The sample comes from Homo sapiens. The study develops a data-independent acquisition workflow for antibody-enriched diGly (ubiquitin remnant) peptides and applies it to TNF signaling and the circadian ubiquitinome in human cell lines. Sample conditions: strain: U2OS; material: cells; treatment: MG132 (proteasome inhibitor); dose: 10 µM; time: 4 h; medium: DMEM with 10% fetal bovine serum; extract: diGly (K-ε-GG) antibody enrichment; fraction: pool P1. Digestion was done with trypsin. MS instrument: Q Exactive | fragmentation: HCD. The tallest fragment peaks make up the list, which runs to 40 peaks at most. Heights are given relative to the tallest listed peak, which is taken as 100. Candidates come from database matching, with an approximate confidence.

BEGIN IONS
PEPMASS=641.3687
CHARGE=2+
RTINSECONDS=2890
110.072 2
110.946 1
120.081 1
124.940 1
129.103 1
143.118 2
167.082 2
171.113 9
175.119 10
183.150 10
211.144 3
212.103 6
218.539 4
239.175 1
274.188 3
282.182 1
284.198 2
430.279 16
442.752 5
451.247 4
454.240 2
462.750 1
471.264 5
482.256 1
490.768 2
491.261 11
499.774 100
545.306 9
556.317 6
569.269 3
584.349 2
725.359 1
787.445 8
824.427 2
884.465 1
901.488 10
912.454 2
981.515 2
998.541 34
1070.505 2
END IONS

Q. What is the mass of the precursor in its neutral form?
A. 1280.723 Da [(m/z − 1.00728) × 2].

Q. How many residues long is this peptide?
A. It contains 11 residues.

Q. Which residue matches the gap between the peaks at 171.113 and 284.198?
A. gap=113.085; residue=leucine or isoleucine (L/I); residue mass=113.084

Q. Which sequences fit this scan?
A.
- LGLPNK[+114.0429]DGVVR	99%

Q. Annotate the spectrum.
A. a2 (143.118), b2 (171.113), y1 (175.119), internal-LP-CO (183.150), internal-LP (211.144), internal-PN (212.103), y2 (274.188), b3 (284.198), y4 (430.279), y7 2+ (451.247), internal-PNK[+114.0429] (454.240), y8-H2O 2+ (490.768), y8-NH3 2+ (491.261), y8 2+ (499.774), y5 (545.306), y9 2+ (556.317), internal-PNK[+114.0429]D (569.269), internal-PNK[+114.0429]DGV (725.359), y6 (787.445), y7-NH3 (884.465), y7 (901.488), y8-NH3 (981.515), y8 (998.541)

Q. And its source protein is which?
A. Tuberin (TSC2, P49815), residues 629 to 639.

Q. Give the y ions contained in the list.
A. y1, y2, y4, y5, y6, y7, y8 and y9.

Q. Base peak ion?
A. m/z 499.774 is due to y8 2+, that is, the last 8 residues (PNKDGVVR), charge 2+.

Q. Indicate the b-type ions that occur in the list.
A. b2 and b3.